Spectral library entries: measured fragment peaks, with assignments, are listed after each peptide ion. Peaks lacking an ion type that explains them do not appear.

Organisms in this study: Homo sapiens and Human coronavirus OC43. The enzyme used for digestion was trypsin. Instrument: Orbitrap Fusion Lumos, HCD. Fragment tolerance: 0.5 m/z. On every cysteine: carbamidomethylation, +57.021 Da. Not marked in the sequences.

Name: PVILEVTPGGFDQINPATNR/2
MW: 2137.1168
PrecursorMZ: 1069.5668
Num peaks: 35
169.17 11 a2
197.19 26 b2
310.29 32 b3
395.29 7 a4
423.29 13 b4
443.22 3 y4-18
524.32 8 a5
552.33 35 b5
553.26 5 b5 13C
558.25 14 y5
559.20 3 y5 13C
651.38 23 b6
652.43 4 b6 13C
672.27 9 y6
693.99 7 y13^2
734.38 5 b7-18
744.53 4 y14^2
752.34 13 b7
913.54 13 y8
1028.53 4 y9
1232.59 6 y11
1289.66 9 y12
1290.62 5 y12 13C
1369.67 5 y13-17
1386.75 100 y13
1387.79 49 y13 13C
1469.74 3 y14-18
1487.80 42 y14
1488.78 15 y14 13C
1586.85 22 y15
1587.86 10 y15 13C
1715.87 17 y16
1716.86 7 y16 13C
1828.90 10 y17
1830.09 7 y17 13C
Confidence: 0.99